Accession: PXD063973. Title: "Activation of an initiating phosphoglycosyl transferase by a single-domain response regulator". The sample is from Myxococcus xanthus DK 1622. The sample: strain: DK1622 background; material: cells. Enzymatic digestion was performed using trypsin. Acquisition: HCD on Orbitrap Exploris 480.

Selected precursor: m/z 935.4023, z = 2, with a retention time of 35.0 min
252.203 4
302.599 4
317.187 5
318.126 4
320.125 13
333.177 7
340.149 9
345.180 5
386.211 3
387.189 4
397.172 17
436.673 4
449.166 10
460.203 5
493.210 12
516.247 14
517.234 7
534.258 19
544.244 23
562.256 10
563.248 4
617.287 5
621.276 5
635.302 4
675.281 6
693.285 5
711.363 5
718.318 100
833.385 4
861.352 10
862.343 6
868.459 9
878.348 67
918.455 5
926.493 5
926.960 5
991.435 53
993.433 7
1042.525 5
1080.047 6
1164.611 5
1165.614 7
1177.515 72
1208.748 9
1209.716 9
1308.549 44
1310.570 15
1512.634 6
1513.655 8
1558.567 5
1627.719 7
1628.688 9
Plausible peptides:
1) ELDGFMWLC[Carbamidomethyl]PQC[Carbamidomethyl]GEK, 99%
Monoisotopic mass: 1868.7896 Da
Matched intensity: 70%
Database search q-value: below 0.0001
Organism: Myxococcus xanthus
Measured neutral mass: 1868.790 Da
Residues whose order the peaks leave open: E1-D3, G4-F5, G13-K15
Peak labels:
- internal MW, 318.13
- internal DGF, 320.13
- y3, 333.18
- b3-H2O, 340.15
- b4-H2O, 397.17
- internal WLC[Carbamidomethyl], 460.20
- y4, 493.21
- a5, 534.26
- b5-H2O, 544.24
- b5, 562.26
- y5, 621.28
- b6-H2O, 675.28
- b6, 693.29
- y6, 718.32
- b7-H2O, 861.35
- y7, 878.35
- y8, 991.44
- y9, 1177.52
- y10, 1308.55
- y12, 1512.63